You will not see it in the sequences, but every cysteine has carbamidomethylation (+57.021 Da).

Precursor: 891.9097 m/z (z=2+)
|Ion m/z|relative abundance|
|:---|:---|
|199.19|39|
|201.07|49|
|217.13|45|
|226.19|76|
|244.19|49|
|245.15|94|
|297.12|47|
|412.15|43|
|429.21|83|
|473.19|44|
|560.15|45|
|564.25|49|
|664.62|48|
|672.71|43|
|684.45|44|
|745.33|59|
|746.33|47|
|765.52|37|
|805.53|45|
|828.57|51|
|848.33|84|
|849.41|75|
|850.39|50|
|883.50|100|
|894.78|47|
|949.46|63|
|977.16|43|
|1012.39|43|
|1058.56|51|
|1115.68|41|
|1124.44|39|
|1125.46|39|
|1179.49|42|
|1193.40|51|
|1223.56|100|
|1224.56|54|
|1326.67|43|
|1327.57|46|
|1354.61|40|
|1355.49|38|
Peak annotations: y4 = 429.21, y5 = 560.15, b10 = 1124.44, b11 = 1223.56, b12 = 1354.61, b6-H2O = 564.25, b11 isotope = 1224.56, b12 isotope = 1355.49
Top hit: [-17.0265]-QEGQVGHYELVMPQAN
Certainty: 60%
Also possible: -
Measured neutral mass: 1781.805 Da

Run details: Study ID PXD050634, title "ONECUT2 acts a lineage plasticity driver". Taxonomy: Homo sapiens. Recorded for this sample: treatment: Myc-Trap pull-down (bait ONECUT2-myc); extract: Myc-Trap immunoprecipitate, in-gel tryptic digest. Protease used: trypsin. These spectra were measured on Orbitrap Fusion Lumos. Expect fragment mass errors of up to 0.5 m/z.